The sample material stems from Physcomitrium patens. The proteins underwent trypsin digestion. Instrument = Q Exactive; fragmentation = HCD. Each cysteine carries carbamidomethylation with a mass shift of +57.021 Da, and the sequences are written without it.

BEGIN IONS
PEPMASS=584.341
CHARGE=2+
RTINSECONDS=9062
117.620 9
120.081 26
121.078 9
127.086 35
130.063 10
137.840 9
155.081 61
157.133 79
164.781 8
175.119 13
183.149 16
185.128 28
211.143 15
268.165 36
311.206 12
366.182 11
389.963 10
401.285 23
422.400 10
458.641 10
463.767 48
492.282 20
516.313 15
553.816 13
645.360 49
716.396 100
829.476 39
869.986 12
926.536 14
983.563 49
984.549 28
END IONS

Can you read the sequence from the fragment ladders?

Charge 2+ and m/z 584.341 put the neutral mass of the precursor at 1166.667 Da.

We read the y series from the C-terminus, starting from water plus a proton (19.018):
y1 175.119: +156.101 = R
y3 401.285: +226.166 = maybe L/I + L/I
y4 516.313: +115.028 = D
y5 645.360: +129.047 = E
y6 716.396: +71.036 = A
y7 829.476: +113.080 = L/I
y8 926.536: +97.060 = P
y9 983.563: +57.027 = G
From the last y ion to the whole peptide (MH+): 184.11 = tentatively A + L/I, order unknown

So far the sequence reads [gap 184.11]GPLAED[gap 226.166]R, with masses in place of the unread parts. Mass does not tell L from I, so L stands for either.

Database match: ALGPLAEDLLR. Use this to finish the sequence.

184.11 = AL (calculated 184.121)
226.166 = LL (calculated 226.168)
Calculated mass 1166.666 Da; observed 1166.667 Da.

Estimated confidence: very strong, 99%
Peak assignments: 716.396 (y6) | 157.133 (a2) | 155.081 (GP internal) | 983.563 (y9) | 645.360 (y5) | 463.767 (y8++) | 829.476 (y7) | 268.165 (LGP internal) | 127.086 (GP-CO internal) | 185.128 (b2) | 401.285 (y3) | 492.282 (y9++) | 183.149 (PL-CO internal) | 211.143 (PL internal) | 516.313 (y4) | 926.536 (y8) | 175.119 (y1)